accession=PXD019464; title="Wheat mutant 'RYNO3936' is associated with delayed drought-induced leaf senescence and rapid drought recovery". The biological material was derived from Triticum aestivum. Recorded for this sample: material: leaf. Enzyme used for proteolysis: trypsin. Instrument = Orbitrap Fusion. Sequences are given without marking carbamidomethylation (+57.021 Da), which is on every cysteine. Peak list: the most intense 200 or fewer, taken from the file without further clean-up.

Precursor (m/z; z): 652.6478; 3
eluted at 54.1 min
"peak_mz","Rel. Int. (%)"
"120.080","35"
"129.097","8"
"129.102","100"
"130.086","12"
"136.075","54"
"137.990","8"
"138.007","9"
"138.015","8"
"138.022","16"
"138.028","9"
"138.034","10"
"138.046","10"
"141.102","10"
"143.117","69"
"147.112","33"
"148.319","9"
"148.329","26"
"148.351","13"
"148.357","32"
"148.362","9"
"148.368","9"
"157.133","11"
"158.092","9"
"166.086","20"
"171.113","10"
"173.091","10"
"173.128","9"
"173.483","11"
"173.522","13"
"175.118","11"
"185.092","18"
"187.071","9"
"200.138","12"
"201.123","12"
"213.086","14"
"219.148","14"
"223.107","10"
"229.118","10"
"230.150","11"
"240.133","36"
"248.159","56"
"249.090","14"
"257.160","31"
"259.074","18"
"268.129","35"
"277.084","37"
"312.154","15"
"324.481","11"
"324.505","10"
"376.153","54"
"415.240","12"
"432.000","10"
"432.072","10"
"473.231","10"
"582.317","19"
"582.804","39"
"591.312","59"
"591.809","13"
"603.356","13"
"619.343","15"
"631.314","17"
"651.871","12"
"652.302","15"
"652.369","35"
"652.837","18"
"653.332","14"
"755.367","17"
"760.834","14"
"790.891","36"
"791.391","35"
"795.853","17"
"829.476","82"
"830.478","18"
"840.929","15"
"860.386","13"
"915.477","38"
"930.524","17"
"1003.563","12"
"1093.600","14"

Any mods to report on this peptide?
Yes, the peptide bears oxidation on M1.

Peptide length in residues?
Peptide length = 17 residues.

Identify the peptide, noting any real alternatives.
M[Oxidation]EVATDEAYTPIKQDTK
Match confidence: very strong, 99%

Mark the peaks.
{"147.112": "y1", "248.159": "y2", "619.343": "y5", "829.476": "y7", "415.240": "y7^2+", "930.524": "y8", "755.367": "y13^2+", "790.891": "y14^2+", "277.084": "b2", "376.153": "b3", "129.102": "y1-18", "130.086": "y1-17", "230.150": "y2-18", "173.091": "y3-18^2+", "473.231": "y4-18", "213.086": "b2-64", "259.074": "b2-18", "312.154": "b3-64", "249.090": "a2", "631.314": "parent-64^3+", "136.075": "immonium Y", "791.391": "y14^2+ 13C", "830.478": "y7 13C"}

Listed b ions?
b2 and b3.

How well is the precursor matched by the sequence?
The calculated value is m/z 652.6471, and the resulting error is +1.1 ppm.